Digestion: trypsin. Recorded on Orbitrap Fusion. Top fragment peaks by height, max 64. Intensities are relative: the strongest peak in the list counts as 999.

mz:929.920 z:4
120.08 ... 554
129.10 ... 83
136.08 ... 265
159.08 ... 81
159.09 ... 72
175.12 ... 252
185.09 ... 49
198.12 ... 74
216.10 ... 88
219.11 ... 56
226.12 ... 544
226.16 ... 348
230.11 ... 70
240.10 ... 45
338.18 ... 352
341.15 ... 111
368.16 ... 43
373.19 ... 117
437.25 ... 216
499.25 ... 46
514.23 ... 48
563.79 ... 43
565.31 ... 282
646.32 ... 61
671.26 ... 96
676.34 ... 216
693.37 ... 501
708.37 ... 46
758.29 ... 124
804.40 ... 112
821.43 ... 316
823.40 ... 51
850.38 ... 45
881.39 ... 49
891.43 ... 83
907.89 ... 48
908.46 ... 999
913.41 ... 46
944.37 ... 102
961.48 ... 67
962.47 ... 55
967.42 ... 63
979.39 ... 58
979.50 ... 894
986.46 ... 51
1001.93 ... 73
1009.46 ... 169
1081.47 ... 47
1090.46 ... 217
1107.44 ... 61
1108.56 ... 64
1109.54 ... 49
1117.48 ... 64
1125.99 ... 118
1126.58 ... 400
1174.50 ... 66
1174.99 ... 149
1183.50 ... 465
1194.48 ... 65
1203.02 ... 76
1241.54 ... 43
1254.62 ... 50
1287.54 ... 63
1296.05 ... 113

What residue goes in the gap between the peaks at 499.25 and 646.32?
The gap amounts to 147.07; the matching residue is phenylalanine (F) at residue mass 147.07.

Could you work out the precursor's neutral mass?
3715.651 Da, from (m/z − 1.00728) × 4.

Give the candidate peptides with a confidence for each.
{"DAPKSFTFDYSYWSHTSTEDPQFASQQQVYR": "very high"}

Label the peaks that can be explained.
| m/z | ion |
|---|---|
| 175.12 | y1 |
| 338.18 | y2 |
| 437.25 | y3 |
| 565.31 | y4 |
| 693.37 | y5 |
| 821.43 | y6 |
| 908.46 | y7 |
| 979.50 | y8 |
| 563.79 | y9^2 |
| 1254.62 | y10 |
| 676.34 | y11^2 |
| 499.25 | b5 |
| 646.32 | b6 |
| 1009.46 | b9 |
| 967.42 | b16^2 |
| 1125.99 | b19^2 |
| 1183.50 | b20^2 |
| 1296.05 | b22^2 |
| 804.40 | y6-17 |
| 891.43 | y7-17 |
| 961.48 | y8-18 |
| 962.47 | y8-17 |
| 1108.56 | y9-18 |
| 1109.54 | y9-17 |
| 1241.54 | b11-18 |
| 907.89 | b15-18^2 |
| 1001.93 | b17-18^2 |
| 1117.48 | b19-17^2 |
| 1174.50 | b20-18^2 |
| 1174.99 | b20-17^2 |
| 1287.54 | b22-17^2 |
| 159.08 | a2 |
| 198.12 | internal PQ-28 |
| 216.10 | internal SQ |
| 219.11 | internal FA |
| 226.12 | internal PQ |
| 226.16 | internal PK |
| 341.15 | internal DPQ |
| 373.19 | internal PQF |
| 708.37 | internal PKSFTF |
| 120.08 | Imm-F |
| 136.08 | Imm-Y |
| 159.09 | Imm-W |